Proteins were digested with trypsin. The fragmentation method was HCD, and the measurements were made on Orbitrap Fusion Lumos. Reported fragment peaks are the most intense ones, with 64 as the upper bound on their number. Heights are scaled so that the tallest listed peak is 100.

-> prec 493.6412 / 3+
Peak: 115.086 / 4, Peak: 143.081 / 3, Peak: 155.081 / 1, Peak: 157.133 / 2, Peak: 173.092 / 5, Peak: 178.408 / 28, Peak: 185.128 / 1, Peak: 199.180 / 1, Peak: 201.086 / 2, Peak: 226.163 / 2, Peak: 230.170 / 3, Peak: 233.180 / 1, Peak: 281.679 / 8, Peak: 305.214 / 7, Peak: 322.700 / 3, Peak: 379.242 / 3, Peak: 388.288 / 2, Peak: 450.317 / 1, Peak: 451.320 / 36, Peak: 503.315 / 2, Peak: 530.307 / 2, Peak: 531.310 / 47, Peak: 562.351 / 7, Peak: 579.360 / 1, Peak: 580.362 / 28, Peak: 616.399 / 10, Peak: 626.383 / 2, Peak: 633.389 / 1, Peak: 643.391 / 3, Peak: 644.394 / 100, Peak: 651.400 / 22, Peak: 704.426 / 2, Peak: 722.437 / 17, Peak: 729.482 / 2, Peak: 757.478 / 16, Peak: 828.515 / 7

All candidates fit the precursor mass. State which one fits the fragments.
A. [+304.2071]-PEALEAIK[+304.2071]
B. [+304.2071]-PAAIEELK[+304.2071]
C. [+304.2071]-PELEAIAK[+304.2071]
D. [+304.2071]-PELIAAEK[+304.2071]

The answer is D.

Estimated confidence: 99%
Fragment assignments:
int. AA-CO 115.086
int. AA 143.081
int. IA-CO 157.133
int. AE-CO 173.092
int. IA 185.128
int. AE 201.086
y1++ 226.163
y2-H2O++ 281.679
cleaved tag 305.214
y1 451.320
a2 503.315
b2 531.310
y2-H2O 562.351
y2 580.362
a3 616.399
b3-H2O 626.383
y3-H2O 633.389
b3 644.394
y3 651.400
y4-H2O 704.426
y4 722.437
a4 729.482
b4 757.478
b5 828.515